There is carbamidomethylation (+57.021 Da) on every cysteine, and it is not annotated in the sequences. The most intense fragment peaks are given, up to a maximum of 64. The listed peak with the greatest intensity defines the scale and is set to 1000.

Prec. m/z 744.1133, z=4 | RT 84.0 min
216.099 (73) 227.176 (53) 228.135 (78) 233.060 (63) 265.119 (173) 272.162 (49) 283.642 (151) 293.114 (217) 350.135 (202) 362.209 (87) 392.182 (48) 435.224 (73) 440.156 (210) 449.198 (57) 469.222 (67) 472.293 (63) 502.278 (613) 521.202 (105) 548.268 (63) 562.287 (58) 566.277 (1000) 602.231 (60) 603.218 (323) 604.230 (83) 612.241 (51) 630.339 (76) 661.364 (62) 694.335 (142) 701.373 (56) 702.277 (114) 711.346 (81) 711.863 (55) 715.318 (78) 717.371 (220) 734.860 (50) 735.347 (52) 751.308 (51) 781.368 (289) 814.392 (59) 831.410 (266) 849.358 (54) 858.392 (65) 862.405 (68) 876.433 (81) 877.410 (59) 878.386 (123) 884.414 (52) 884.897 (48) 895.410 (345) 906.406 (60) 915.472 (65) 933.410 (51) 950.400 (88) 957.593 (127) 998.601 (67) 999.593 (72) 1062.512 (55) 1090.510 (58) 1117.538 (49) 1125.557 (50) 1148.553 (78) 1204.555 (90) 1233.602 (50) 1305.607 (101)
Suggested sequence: VVYEGLTGGLDFLKDDENINSQPFM[+15.9949]R
Estimated confidence: fairly confident
PTMs: oxidation on M25 | Molecular formula: C131H201N33O44S | Calculated monoisotopic mass: 2972.4226 Da | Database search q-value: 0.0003 | Source protein: Ribulose bisphosphate carboxylase large chain (rbcL, P24313) | Position in protein: 192-217 | Measured neutral mass: 2972.424 Da | Stretches of unproven order: V1-Y3, E4-G5, L6-I19, F24-R26
Fragment matches:
469.22: y3
566.28: y4
283.64: y4^2+
694.34: y5
781.37: y6
895.41: y7
362.21: b3
548.27: b5
502.28: y4-CH4SO
630.34: y5-CH4SO
717.37: y6-CH4SO
831.41: y7-CH4SO
878.39: y7-NH3
216.10: internal-TGG
228.14: internal-GGL
272.16: internal-GLT
350.14: internal-YEG
392.18: internal-VYE

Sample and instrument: Sampled organism(s): Ectocarpus siliculosus. Protease used: trypsin. Instrument and fragmentation method: Q Exactive HF-X, HCD.